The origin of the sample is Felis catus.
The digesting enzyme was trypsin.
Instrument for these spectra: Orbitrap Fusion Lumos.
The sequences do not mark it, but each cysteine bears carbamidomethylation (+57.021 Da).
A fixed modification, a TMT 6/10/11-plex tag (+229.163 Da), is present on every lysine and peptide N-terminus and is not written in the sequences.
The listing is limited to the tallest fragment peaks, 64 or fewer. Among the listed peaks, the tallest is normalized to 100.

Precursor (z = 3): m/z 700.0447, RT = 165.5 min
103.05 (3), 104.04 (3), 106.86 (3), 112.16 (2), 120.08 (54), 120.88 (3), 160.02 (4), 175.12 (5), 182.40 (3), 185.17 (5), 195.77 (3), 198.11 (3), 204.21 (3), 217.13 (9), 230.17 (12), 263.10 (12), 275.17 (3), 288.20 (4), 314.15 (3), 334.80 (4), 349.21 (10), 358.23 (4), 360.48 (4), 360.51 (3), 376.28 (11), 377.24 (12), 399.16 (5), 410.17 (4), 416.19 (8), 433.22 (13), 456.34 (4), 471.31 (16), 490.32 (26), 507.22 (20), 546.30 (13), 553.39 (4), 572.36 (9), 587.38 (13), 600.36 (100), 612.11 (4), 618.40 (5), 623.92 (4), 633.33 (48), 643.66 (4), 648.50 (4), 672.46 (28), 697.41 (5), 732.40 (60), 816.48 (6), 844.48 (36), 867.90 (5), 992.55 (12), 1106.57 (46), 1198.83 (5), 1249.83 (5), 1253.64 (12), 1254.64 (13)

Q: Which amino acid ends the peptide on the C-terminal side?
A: Arginine [R].

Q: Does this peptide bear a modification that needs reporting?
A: No, none.

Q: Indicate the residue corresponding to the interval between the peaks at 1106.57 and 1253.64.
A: Observed 147.07, residue mass 147.07, matched to phenylalanine (F).

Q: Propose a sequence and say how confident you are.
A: AGLEPFFDFIVSINGSR (prob. 99%)

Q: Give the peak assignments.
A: 175.12 -> y1; 433.22 -> y4; 546.30 -> y5; 633.33 -> y6; 732.40 -> y7; 992.55 -> y9; 1254.64 -> y11; 358.23 -> b2; 471.31 -> b3; 600.36 -> b4; 697.41 -> b5; 844.48 -> b6; 1106.57 -> b8; 1253.64 -> b9; 416.19 -> y4-NH3; 572.36 -> a4; 816.48 -> a6; 263.10 -> int. FD; 410.17 -> int. FFD; 507.22 -> int. PFFD; 120.08 -> imm(F); 230.17 -> cleaved tag

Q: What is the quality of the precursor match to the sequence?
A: Theoretical m/z = 700.0439, thus error = +1.2 ppm.

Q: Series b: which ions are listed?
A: b2, b3, b4, b5, b6, b8 and b9.